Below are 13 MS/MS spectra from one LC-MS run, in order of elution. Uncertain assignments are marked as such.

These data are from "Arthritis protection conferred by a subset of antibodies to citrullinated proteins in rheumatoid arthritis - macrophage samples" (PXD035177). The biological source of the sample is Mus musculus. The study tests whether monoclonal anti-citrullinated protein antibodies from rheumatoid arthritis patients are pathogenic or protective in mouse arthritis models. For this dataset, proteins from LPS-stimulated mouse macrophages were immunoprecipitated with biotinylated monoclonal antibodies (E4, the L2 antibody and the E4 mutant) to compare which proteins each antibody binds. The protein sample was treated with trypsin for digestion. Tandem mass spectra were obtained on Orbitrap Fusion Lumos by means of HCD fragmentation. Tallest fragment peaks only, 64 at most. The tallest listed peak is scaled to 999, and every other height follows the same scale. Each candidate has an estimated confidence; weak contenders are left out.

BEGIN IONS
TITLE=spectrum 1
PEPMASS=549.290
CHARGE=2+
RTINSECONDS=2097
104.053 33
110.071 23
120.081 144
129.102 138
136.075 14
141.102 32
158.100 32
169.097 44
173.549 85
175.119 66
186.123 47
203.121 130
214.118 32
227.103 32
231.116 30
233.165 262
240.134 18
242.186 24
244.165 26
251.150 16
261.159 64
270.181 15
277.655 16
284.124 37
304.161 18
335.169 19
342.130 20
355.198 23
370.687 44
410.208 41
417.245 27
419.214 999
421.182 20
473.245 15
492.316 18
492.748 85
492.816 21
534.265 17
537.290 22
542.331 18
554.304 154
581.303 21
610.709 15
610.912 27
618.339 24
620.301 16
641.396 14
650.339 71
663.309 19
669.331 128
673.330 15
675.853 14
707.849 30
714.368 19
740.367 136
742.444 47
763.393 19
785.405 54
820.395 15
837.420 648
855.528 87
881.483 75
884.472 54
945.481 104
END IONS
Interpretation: LFPADHIER - 99%
Assignments: 110.071 is imm(H) | 120.081 is imm(F) | 141.102 is internal PA-CO | 169.097 is internal PA | 175.119 is y1 | 233.165 is a2 | 251.150 is internal HI | 261.159 is b2 | 277.655 is y4(2+) | 284.124 is internal PAD | 304.161 is y2 | 335.169 is y5(2+) | 370.687 is y6(2+) | 410.208 is y7-H2O(2+) | 417.245 is y3 | 419.214 is y7(2+) | 421.182 is internal PADH | 492.748 is y8(2+) | 534.265 is internal PADHI | 554.304 is y4 | 663.309 is internal PADHIE | 669.331 is y5 | 740.367 is y6 | 820.395 is y7-NH3 | 837.420 is y7

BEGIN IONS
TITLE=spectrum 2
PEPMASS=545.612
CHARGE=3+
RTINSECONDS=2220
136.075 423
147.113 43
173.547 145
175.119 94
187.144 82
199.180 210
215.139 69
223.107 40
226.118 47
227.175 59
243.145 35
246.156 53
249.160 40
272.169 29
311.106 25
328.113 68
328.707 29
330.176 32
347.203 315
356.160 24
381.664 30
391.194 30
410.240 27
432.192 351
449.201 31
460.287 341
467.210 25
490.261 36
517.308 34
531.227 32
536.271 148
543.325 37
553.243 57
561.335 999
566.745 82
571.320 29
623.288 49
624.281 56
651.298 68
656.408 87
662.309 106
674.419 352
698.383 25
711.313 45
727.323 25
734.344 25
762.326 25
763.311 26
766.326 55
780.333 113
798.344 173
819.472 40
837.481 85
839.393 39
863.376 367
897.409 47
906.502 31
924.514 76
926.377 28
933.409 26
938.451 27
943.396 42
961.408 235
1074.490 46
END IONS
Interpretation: NKYM(+15.99)ASSYLTLTAR - 99%
Assignments: 136.075 is imm(Y) | 175.119 is y1 | 187.144 is internal LT-CO | 215.139 is internal LT | 226.118 is b2-NH3 | 243.145 is b2 | 246.156 is y2 | 272.169 is y5-H2O(2+) | 311.106 is internal YM(+15.99) | 328.707 is y6-H2O(2+) | 330.176 is y3-NH3 | 347.203 is y3 | 356.160 is b6(2+) | 410.240 is y7-H2O(2+) | 460.287 is y4 | 543.325 is y5-H2O | 553.243 is b4 | 561.335 is y5 | 624.281 is b5 | 656.408 is y6-H2O | 674.419 is y6 | 711.313 is b6 | 734.344 is b7-CH4SO | 780.333 is b7-H2O | 798.344 is b7 | 819.472 is y7-H2O | 837.481 is y7 | 897.409 is b8-CH4SO | 906.502 is y8-H2O | 924.514 is y8 | 933.409 is a8 | 943.396 is b8-H2O | 961.408 is b8 | 1074.490 is b9

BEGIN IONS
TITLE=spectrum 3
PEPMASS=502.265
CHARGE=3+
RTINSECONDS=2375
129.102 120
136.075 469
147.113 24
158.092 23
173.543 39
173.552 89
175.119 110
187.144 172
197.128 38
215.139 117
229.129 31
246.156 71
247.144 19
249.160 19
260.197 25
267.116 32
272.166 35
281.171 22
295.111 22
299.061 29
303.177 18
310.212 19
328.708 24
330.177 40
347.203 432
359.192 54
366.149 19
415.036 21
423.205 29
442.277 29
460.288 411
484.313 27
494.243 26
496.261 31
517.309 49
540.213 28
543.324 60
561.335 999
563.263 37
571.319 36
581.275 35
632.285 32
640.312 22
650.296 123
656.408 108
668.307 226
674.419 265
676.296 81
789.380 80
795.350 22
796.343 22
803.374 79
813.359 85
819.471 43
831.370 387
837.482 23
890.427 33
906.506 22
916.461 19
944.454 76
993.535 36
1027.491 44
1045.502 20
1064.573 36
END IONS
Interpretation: KYMASSYLTLTAR - 99%
Assignments: 136.075 is imm(Y) | 158.092 is y1-NH3 | 175.119 is y1 | 187.144 is internal LT-CO | 197.128 is internal LT-H2O | 215.139 is internal LT | 229.129 is y2-NH3 | 246.156 is y2 | 267.116 is internal YM-CO | 272.166 is y5-H2O(2+) | 281.171 is y5(2+) | 295.111 is internal YM | 328.708 is y6-H2O(2+) | 330.177 is y3-NH3 | 347.203 is y3 | 366.149 is internal YMA | 423.205 is b3 | 442.277 is y4-H2O | 460.288 is y4 | 494.243 is b4 | 496.261 is precursor-H2O(3+) | 543.324 is y5-H2O | 561.335 is y5 | 563.263 is b5-H2O | 581.275 is b5 | 640.312 is a6 | 650.296 is b6-H2O | 656.408 is y6-H2O | 668.307 is b6 | 674.419 is y6 | 803.374 is a7 | 813.359 is b7-H2O | 819.471 is y7-H2O | 831.370 is b7 | 837.482 is y7 | 906.506 is y8-H2O | 916.461 is a8 | 944.454 is b8 | 993.535 is y9-H2O | 1027.491 is b9-H2O | 1045.502 is b9 | 1064.573 is y10-H2O

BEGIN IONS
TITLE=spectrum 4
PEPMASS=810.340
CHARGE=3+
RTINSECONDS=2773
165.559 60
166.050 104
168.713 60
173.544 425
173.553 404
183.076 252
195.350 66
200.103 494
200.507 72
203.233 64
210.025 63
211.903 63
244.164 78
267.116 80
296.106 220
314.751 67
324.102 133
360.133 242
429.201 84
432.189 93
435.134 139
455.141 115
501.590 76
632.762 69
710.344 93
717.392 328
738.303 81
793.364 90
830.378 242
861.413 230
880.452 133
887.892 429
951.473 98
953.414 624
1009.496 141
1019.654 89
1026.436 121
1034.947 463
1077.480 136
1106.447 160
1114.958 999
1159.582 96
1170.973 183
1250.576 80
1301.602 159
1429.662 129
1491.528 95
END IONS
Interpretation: AQC(+57.02)YM(+15.99)DTEQFEEAVRDYEK isolated at M+1 - 90%
Assignments: 183.076 is b2-NH3 | 200.103 is b2 | 296.106 is internal C(+57.02)Y-CO | 324.102 is internal C(+57.02)Y | 360.133 is b3 | 429.201 is internal EEAV | 710.344 is y5 | 880.452 is y7 | 953.414 is y15(2+) | 1009.496 is y8 | 1026.436 is y16-NH3(2+) | 1034.947 is y16(2+) | 1106.447 is y17-NH3(2+) | 1114.958 is y17(2+)

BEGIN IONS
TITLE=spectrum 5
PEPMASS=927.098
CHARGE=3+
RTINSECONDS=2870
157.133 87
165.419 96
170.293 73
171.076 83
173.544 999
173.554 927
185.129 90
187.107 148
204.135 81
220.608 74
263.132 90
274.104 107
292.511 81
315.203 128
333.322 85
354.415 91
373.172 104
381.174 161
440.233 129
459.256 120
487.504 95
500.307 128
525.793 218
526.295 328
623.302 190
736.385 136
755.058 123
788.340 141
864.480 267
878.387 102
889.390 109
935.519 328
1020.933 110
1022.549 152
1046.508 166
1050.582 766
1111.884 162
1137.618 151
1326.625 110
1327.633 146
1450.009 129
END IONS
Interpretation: ALSEDSGQTSDSSTSSTSPPADIELKAP isolated at M+1 - 90%
Assignments: 157.133 is a2 | 185.129 is b2 | 187.107 is y2 | 315.203 is y3 | 373.172 is internal STSP | 381.174 is internal PPAD | 525.793 is y10(2+) | 526.295 is y10(2+)+i | 623.302 is internal PPADIE | 788.340 is b8 | 889.390 is b9 | 935.519 is y9-H2O | 1050.582 is y10 | 1137.618 is y11

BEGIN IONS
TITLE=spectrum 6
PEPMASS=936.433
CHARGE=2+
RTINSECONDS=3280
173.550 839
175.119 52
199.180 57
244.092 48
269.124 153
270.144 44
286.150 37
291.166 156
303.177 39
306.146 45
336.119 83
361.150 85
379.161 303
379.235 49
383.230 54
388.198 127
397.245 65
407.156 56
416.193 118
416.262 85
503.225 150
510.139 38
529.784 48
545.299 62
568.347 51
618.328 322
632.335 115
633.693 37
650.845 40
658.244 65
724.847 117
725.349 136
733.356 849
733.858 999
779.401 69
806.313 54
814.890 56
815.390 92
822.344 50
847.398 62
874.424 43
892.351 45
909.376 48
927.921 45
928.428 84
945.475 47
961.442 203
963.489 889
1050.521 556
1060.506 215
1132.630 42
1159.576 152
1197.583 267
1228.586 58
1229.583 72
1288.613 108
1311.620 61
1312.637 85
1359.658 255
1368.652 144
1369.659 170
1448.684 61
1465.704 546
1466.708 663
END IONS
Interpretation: AN(+0.98)GYPGNFSPSFSELQR - 98%
Assignments: 175.119 is y1 | 244.092 is b3 | 269.124 is internal PGN | 286.150 is y2-NH3 | 303.177 is y2 | 336.119 is internal N(+0.98)GY | 379.161 is a4 | 407.156 is b4 | 416.193 is internal PGNF | 416.262 is y3 | 503.225 is internal PGNFS | 545.299 is y4 | 632.335 is y5 | 658.244 is b7-NH3 | 724.847 is y13-NH3(2+) | 725.349 is y13-NH3(2+)+i | 733.356 is y13(2+) | 733.858 is y13(2+)+i | 779.401 is y6 | 814.890 is y14(2+) | 815.390 is y14(2+)+i | 822.344 is b8 | 892.351 is b9-NH3 | 909.376 is b9 | 927.921 is precursor-NH3(2+) | 928.428 is precursor-NH3(2+)+i | 945.475 is y8-H2O | 963.489 is y8 | 1050.521 is y9 | 1197.583 is y10 | 1311.620 is y11 | 1368.652 is y12 | 1369.659 is y12+i | 1448.684 is y13-NH3 | 1465.704 is y13 | 1466.708 is y13+i

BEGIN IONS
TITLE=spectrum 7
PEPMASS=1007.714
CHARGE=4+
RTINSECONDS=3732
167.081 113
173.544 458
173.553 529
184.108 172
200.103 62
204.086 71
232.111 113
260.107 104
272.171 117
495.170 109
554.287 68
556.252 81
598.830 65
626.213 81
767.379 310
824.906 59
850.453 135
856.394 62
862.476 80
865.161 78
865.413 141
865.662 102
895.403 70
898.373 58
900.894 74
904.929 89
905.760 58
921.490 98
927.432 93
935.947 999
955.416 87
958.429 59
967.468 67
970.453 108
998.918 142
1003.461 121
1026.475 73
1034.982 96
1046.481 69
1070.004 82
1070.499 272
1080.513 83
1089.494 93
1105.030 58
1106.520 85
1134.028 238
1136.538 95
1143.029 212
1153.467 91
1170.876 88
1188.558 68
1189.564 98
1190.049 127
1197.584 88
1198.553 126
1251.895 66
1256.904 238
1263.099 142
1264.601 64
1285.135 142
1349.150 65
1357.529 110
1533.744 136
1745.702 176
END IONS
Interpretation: QMPYFGEKEVEMYQGAAQYENPPHIYALADSMYR isolated at M+1 - 50%; else QMPYFGEKEVEMYQ(+0.98)GAAQYENPPHIYALADSMYR - 5%
Assignments for the leading candidate: 232.111 is a2 | 260.107 is b2 | 556.252 is y4 | 767.379 is y13(2+) | 900.894 is b15-NH3(2+) | 970.453 is y16(2+) | 1070.004 is y18(2+) | 1070.499 is y18(2+)+i | 1089.494 is y9 | 1134.028 is y20(2+) | 1189.564 is y21-NH3(2+) | 1533.744 is y13

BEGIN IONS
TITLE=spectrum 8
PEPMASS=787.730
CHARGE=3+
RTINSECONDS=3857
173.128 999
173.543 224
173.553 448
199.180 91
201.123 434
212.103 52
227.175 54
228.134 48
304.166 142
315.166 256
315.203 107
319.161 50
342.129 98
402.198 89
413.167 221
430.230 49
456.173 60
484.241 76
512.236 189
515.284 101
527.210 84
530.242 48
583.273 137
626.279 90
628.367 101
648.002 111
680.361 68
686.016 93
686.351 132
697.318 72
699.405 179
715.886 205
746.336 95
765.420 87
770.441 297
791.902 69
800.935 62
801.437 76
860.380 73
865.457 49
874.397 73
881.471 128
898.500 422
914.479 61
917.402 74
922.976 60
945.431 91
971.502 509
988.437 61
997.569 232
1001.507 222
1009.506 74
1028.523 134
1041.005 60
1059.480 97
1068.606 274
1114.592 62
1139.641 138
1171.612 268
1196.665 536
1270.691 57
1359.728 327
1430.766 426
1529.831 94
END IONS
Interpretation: QIC(+57.02)LLSGRELSTWGWGGVDNI - 30%; else LAKEQGATVLC(+57.02)GGEVYVPEDPK isolated at M+1 - 10%
Assignments for the leading candidate: 228.134 is y2-H2O | 922.976 is b16(2+) | 971.502 is y18-H2O(2+)

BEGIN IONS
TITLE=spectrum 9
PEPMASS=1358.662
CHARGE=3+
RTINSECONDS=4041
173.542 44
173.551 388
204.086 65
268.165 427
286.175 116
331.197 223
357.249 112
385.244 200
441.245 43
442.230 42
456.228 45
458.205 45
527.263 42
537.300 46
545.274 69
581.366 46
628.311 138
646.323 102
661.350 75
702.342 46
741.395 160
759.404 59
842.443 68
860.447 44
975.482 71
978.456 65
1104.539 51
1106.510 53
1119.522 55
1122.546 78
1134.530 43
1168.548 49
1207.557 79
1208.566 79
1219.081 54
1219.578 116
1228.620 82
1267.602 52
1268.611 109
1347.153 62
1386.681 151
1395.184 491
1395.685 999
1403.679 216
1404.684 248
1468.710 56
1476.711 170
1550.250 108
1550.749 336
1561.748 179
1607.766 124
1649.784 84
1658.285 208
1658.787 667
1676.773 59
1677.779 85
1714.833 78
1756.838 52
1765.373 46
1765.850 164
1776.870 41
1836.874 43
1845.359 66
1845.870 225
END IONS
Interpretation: ATLVC(+57.02)TITDFYPGVVTVDW(+31.99)KVDGTPVTQGMETTQPSK - 85%
Assignments: 268.165 is b3-H2O | 286.175 is b3 | 331.197 is y3 | 357.249 is a4 | 385.244 is b4 | 441.245 is y4-H2O | 442.230 is y4-NH3 | 527.263 is b5-H2O | 545.274 is b5 | 628.311 is b6-H2O | 646.323 is b6 | 661.350 is y6 | 702.342 is y13(2+) | 741.395 is b7-H2O | 759.404 is b7 | 842.443 is b8-H2O | 860.447 is b8 | 975.482 is b9 | 978.456 is y9 | 1104.539 is b10-H2O | 1106.510 is y10 | 1122.546 is b10 | 1168.548 is y21(2+) | 1207.557 is y11 | 1208.566 is y11+i | 1219.081 is y22(2+) | 1219.578 is y22(2+)+i | 1267.602 is b11-H2O | 1268.611 is y23(2+) | 1395.184 is y26(2+) | 1395.685 is y26(2+)+i | 1403.679 is y13 | 1404.684 is y13+i | 1476.711 is y27(2+) | 1550.250 is y28(2+) | 1550.749 is y28(2+)+i | 1561.748 is y15 | 1607.766 is y29(2+) | 1649.784 is y30-NH3(2+) | 1658.285 is y30(2+) | 1658.787 is y30(2+)+i | 1676.773 is y16 | 1677.779 is y16+i | 1714.833 is y31(2+) | 1756.838 is y32-NH3(2+) | 1836.874 is y33-NH3(2+) | 1845.359 is y33(2+) | 1845.870 is y33(2+)+i

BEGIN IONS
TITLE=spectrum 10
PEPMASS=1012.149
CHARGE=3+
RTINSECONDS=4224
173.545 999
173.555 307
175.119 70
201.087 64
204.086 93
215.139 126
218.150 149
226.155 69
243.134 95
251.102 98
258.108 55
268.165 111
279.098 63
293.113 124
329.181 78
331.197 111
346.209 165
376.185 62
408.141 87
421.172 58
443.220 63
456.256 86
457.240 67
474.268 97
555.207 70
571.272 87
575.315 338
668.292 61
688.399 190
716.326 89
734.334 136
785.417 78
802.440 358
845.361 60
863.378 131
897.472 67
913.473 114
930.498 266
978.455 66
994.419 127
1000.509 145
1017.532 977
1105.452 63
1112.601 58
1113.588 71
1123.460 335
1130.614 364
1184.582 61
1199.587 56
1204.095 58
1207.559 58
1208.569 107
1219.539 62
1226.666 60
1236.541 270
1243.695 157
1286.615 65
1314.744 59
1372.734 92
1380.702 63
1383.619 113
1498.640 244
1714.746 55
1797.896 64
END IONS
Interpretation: ELAEQYEMEIFDYELLSQNLTQQAK isolated at M+1 - 99%
Assignments: 201.087 is internal AE | 215.139 is a2 | 218.150 is y2 | 243.134 is b2 | 251.102 is internal DY-CO | 258.108 is internal EQ | 279.098 is internal DY | 293.113 is internal YE | 329.181 is y3-NH3 | 346.209 is y3 | 376.185 is internal IFD | 408.141 is internal DYE | 421.172 is internal EQY | 456.256 is y4-H2O | 457.240 is y4-NH3 | 474.268 is y4 | 555.207 is internal FDYE | 571.272 is b5 | 575.315 is y5 | 688.399 is y6 | 716.326 is b6-H2O | 734.334 is b6 | 785.417 is y7-NH3 | 802.440 is y7 | 845.361 is b7-H2O | 863.378 is b7 | 913.473 is y8-NH3 | 930.498 is y8 | 994.419 is b8 | 1000.509 is y9-NH3 | 1017.532 is y9 | 1105.452 is b9-H2O | 1112.601 is y10-H2O | 1113.588 is y10-NH3 | 1123.460 is b9 | 1130.614 is y10 | 1226.666 is y11-NH3 | 1236.541 is b10 | 1243.695 is y11 | 1372.734 is y12 | 1383.619 is b11 | 1498.640 is b12 | 1797.896 is y15

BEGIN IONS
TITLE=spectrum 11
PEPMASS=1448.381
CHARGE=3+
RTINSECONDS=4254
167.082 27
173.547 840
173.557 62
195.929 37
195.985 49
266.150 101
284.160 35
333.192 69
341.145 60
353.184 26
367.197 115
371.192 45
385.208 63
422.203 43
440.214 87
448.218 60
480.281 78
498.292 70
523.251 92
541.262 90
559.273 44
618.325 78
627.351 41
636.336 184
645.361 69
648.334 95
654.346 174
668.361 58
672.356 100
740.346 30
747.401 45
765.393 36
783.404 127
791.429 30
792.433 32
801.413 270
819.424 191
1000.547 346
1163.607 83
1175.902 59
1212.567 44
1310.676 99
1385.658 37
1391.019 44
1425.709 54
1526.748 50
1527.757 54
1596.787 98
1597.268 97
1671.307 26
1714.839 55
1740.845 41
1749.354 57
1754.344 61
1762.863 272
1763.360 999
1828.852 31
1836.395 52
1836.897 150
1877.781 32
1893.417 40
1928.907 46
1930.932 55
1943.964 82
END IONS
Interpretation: SSPSVTLFPPSSEELETNKATLVC(+57.02)T(+27.99)ITDFYPGVVTVDWK - 30%
Assignments: 266.150 is internal PSV-H2O | 284.160 is internal PSV | 333.192 is y2 | 341.145 is b4-H2O | 371.192 is internal SPSV | 385.208 is internal PSVT | 440.214 is b5-H2O | 448.218 is y3 | 498.292 is internal PSVTL | 541.262 is b6-H2O | 559.273 is b6 | 645.361 is internal PSVTLF | 648.334 is y5 | 654.346 is b7-H2O | 672.356 is b7 | 747.401 is y6 | 791.429 is a8 | 801.413 is b8-H2O | 819.424 is b8 | 1000.547 is y9 | 1163.607 is y10 | 1310.676 is y11 | 1425.709 is y12 | 1526.748 is y13 | 1527.757 is y13+i | 1754.344 is y31-NH3(2+) | 1762.863 is y31(2+) | 1763.360 is y31(2+)+i | 1836.395 is y32(2+) | 1836.897 is y32(2+)+i | 1928.907 is y16

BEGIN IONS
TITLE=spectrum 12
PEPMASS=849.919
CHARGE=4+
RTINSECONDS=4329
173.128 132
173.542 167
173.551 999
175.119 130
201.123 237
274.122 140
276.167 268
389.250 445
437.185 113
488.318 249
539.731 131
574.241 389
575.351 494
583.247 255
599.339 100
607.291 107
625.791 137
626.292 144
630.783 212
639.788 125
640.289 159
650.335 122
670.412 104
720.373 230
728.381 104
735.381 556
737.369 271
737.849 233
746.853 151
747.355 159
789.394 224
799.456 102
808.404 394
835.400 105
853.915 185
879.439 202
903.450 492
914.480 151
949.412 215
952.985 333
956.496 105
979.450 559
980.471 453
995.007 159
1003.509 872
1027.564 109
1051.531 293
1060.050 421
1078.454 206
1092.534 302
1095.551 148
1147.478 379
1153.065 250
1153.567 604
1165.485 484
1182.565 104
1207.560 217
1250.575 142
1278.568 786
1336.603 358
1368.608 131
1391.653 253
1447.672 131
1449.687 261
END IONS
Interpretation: M(+15.99)LC(+57.02)RD(+57.02)TVESLITVVEKLEDLEDC(+57.02)SVLTR - 20%; else (+57.02)-M(+15.99)LC(+57.02)RDTVESLITVVEKLEDLEDC(+57.02)SVLTR - 20%
Assignments for the leading candidate: 173.128 is internal TV-CO | 175.119 is y1 | 201.123 is internal TV | 274.122 is internal LC(+57.02) | 276.167 is y2 | 389.250 is y3 | 488.318 is y4 | 539.731 is b8(2+) | 574.241 is b9-H2O(2+) | 575.351 is y5 | 583.247 is b9(2+) | 630.783 is b10-H2O(2+) | 639.788 is b10(2+) | 640.289 is b10(2+)+i | 735.381 is y6 | 737.849 is b12-H2O(2+) | 746.853 is b12(2+) | 747.355 is b12(2+)+i | 789.394 is y13(2+) | 853.915 is y14(2+) | 903.450 is y15(2+) | 949.412 is b7 | 952.985 is y16(2+) | 979.450 is y8 | 1003.509 is y17(2+) | 1051.531 is y18-NH3(2+) | 1060.050 is y18(2+) | 1078.454 is b8 | 1092.534 is y9 | 1095.551 is b18(2+) | 1147.478 is b9-H2O | 1153.065 is b19(2+) | 1153.567 is b19(2+)+i | 1165.485 is b9 | 1207.560 is y10 | 1278.568 is b10 | 1336.603 is y11 | 1391.653 is b11 | 1449.687 is y12

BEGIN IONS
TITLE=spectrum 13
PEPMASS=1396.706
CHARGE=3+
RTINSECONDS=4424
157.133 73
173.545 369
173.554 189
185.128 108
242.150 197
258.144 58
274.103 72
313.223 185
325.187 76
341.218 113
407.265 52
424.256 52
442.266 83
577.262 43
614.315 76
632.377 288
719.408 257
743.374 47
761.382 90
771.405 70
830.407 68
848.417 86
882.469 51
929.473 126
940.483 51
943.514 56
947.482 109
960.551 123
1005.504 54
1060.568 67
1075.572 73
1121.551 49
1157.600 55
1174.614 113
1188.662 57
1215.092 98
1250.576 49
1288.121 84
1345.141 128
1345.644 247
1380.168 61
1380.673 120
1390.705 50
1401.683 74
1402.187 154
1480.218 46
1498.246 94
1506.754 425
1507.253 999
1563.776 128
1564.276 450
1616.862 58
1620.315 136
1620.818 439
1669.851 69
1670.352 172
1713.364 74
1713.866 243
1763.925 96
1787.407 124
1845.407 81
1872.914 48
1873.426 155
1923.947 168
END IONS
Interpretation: ALGVTGDFSVLNPLLNFADSFEDFGNEKLDQISPQFIK isolated at M+2 - 98%
Assignments: 157.133 is a2 | 185.128 is b2 | 242.150 is b3 | 258.144 is internal EK | 274.103 is internal TGD | 313.223 is a4 | 325.187 is internal LNP | 341.218 is b4 | 407.265 is y3 | 424.256 is b5-H2O | 442.266 is b5 | 614.315 is b7 | 632.377 is y5 | 719.408 is y6 | 743.374 is b8-H2O | 761.382 is b8 | 830.407 is b9-H2O | 848.417 is b9 | 882.469 is y15(2+) | 929.473 is b10-H2O | 947.482 is b10 | 960.551 is y8 | 1060.568 is b11 | 1075.572 is y9 | 1121.551 is y19(2+) | 1174.614 is b12 | 1188.662 is y10 | 1288.121 is y22(2+) | 1345.141 is y23(2+) | 1345.644 is y23(2+)+i | 1401.683 is y24(2+) | 1402.187 is y24(2+)+i | 1498.246 is y26-NH3(2+) | 1506.754 is y26(2+) | 1507.253 is y26(2+)+i | 1563.776 is y27(2+) | 1564.276 is y27(2+)+i | 1616.862 is y14 | 1620.315 is y28(2+) | 1620.818 is y28(2+)+i | 1669.851 is y29(2+) | 1670.352 is y29(2+)+i | 1713.364 is y30(2+) | 1713.866 is y30(2+)+i | 1763.925 is y15 | 1872.914 is y33(2+) | 1873.426 is y33(2+)+i